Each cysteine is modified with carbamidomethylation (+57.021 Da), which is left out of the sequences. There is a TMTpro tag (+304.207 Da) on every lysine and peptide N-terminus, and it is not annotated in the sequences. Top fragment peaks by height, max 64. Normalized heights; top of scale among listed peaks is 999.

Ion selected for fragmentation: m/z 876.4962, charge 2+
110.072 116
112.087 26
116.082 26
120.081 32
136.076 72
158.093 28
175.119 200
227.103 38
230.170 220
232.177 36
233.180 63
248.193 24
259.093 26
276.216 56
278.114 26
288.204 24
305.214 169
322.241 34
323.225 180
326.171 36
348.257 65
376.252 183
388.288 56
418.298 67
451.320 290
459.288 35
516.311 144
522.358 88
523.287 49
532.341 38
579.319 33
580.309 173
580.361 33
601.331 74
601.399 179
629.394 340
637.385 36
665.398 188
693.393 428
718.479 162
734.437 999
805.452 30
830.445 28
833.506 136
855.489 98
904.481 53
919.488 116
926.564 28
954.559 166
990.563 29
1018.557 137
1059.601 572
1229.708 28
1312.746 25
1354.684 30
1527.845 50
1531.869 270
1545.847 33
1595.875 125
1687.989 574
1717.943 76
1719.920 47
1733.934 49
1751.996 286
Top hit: AM(ox)GIPEVPGEK [99%]
PTMs: oxidation on M2 | Monoisotopic mass: 1750.9785 Da | Error: -0.3 ppm | Share of listed intensity explained: 59% | Cleavages seen: 9 of 10 | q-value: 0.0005 | Source protein: Isoaspartyl peptidase/L-asparaginase (LOC103061291, A0A9F2R7I8) | Position in protein: 14-24 | Precursor neutral mass: 1750.978 Da | Residues the ladder does not order: P5-E6
Fragment ions: 227.103 = internal-PE, 305.214 = cleaved tag, 326.171 = internal-PEV, 348.257 = a1, 376.252 = b1, 451.320 = y1, 459.288 = b2-CH4SO, 516.311 = b3-CH4SO, 523.287 = b2, 580.309 = b3, 580.361 = y2, 629.394 = b4-CH4SO, 637.385 = y3, 665.398 = a4, 693.393 = b4, 734.437 = y4, 833.506 = y5, 855.489 = b6-CH4SO, 919.488 = b6, 954.559 = b7-CH4SO, 990.563 = a7, 1018.557 = b7, 1059.601 = y7, 1229.708 = y9, 1312.746 = y10-CH4SO, 1751.996 = precursor

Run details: Taxon: Python bivittatus. Ventricle lysed in SDS buffer, reduced/alkylated, SP3 digestion with Lys-C/trypsin, TMTpro 16-plex labelling, high-pH reversed-phase fractionation into 12 fractions, nano C18 LC on Q Exactive HF-X, HCD MS2 data-dependent top-15. The sample: material: heart ventricle tissue; mixed: pooled feeding timepoints (TMT multiplex). The digestion used trypsin. Spectrometer: Q Exactive HF-X. The peak lists were processed by MaxQuant, which moves fragments of known charge to their 1+ m/z.